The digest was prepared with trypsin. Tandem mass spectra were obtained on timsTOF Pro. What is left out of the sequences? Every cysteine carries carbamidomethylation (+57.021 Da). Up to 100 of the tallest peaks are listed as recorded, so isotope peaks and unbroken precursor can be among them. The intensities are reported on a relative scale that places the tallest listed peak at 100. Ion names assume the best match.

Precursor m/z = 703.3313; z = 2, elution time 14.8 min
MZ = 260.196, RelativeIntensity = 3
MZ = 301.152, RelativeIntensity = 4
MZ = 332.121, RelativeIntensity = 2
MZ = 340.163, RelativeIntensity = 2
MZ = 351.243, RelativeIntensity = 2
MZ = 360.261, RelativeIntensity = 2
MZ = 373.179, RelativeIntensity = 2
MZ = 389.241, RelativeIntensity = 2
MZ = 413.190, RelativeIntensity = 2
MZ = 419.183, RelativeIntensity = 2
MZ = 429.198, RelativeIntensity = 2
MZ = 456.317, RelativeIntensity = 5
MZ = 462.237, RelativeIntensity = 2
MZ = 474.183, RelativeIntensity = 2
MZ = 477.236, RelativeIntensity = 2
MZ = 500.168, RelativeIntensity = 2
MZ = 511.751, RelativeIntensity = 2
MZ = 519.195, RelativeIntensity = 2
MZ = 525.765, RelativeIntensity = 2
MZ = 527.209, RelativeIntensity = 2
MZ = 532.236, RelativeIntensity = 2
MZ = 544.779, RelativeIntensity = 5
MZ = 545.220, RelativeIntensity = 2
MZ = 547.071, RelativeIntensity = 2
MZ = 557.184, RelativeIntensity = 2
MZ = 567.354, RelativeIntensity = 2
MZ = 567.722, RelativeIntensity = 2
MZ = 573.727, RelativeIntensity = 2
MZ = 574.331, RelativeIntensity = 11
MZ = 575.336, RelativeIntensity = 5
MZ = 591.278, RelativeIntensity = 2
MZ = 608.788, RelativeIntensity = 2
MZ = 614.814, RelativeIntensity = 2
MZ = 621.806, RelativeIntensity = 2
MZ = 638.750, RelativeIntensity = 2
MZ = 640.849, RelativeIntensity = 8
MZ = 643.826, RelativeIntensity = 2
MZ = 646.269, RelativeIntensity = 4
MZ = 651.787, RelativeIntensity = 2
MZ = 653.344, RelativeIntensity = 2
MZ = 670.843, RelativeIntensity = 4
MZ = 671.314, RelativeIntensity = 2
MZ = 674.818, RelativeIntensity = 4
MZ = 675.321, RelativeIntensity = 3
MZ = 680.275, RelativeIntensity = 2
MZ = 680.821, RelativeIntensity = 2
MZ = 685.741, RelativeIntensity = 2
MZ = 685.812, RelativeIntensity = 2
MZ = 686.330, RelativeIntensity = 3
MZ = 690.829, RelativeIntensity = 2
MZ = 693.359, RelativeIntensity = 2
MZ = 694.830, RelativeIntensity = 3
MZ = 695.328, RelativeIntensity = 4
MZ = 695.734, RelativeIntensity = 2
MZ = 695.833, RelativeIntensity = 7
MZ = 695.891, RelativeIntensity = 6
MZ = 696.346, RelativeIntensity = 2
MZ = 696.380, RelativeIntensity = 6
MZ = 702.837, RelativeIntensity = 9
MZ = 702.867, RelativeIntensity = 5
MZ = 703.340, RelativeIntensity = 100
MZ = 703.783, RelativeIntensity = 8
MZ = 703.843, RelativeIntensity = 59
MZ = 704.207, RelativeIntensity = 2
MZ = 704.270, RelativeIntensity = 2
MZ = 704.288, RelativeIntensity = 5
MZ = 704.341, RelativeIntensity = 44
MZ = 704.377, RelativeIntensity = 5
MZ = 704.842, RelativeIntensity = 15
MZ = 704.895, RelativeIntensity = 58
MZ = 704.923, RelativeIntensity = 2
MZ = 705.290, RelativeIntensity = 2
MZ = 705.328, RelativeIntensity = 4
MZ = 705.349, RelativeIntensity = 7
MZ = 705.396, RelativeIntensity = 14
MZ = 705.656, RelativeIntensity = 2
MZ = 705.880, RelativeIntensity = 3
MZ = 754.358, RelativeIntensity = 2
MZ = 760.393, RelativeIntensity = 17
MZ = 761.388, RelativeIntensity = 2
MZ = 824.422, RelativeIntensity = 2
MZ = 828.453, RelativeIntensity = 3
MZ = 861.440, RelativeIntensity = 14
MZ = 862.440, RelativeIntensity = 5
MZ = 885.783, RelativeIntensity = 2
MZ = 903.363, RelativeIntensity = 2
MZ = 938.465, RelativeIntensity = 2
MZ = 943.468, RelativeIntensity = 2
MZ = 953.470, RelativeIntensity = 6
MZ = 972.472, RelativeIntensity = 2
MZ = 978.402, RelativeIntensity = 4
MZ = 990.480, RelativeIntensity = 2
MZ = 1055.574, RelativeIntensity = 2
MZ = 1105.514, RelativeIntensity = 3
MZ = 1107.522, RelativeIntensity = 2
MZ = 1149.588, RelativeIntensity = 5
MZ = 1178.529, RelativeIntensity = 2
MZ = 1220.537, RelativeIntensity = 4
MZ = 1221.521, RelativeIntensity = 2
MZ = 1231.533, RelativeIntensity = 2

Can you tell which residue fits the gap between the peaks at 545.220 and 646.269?
The step is 101.049; threonine (T) has residue mass 101.048 and matches it.

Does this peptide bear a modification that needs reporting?
Nope.

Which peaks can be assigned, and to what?
760.393 (y(7)); 861.440 (y(8)); 574.331 (y(5)); 575.336 (y(5) iso1); 862.440 (y(8) iso1); 1220.537 (y(11)); 646.269 (b(6)); 301.152 (b(3)); 674.818 (y(12)^2); 1105.514 (y(10)); 675.321 (y(12)^2 iso1); 527.209 (b(5)-H2O); 545.220 (b(5)); 972.472 (y(9)-H2O); 1231.533 (b(12)); 903.363 (b(9)); 990.480 (y(9)); 373.179 (y(3)-NH3)

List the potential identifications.
1) GKDDETGEALSQR (99%)

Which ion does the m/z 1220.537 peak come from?
The peak at m/z 1220.537 is the ion y(11), which here means the last 11 residues (DDETGEALSQR), charge 1+.

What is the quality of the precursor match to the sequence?
Calculated m/z 703.3313 implies an error of 0.0 ppm.

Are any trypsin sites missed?
The chain stayed uncut after K2, which makes 1.

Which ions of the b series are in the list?
b3, b5, b6, b9 and b12.